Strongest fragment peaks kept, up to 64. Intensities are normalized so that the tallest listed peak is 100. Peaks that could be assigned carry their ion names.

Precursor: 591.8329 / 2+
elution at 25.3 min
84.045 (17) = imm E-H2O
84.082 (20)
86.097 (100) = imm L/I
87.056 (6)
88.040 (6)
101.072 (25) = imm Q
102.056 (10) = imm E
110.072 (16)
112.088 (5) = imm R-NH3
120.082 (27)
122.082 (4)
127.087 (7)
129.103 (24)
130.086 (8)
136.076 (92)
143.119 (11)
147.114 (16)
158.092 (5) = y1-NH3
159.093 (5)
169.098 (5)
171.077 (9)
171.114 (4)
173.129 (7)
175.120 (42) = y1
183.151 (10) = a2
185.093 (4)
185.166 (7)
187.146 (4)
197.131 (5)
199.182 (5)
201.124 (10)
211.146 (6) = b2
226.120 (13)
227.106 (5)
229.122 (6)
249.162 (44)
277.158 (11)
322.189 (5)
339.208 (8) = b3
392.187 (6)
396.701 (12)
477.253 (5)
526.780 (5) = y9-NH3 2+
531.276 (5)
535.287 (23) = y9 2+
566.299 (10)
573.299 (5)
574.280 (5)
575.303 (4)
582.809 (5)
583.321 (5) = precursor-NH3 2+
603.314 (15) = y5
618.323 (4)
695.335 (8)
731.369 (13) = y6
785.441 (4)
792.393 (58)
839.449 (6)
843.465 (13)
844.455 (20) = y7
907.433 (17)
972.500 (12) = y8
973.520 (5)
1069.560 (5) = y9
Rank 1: LPQLQGEIER (0.99)
Modifications: none | Calculated monoisotopic mass: 1181.6404 Da | Share of listed intensity explained: 37% | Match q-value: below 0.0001 | Species: Homo sapiens | Measured neutral mass: 1181.651 Da

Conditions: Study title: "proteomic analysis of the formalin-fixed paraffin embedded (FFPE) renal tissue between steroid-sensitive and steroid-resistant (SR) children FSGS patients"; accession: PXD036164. Species: Homo sapiens. The sample: material: kidney biopsy, formalin-fixed paraffin-embedded; clinical group: focal segmental glomerulosclerosis (children). Digestion protease: trypsin. Spectra were recorded on Q Exactive HF using HCD fragmentation.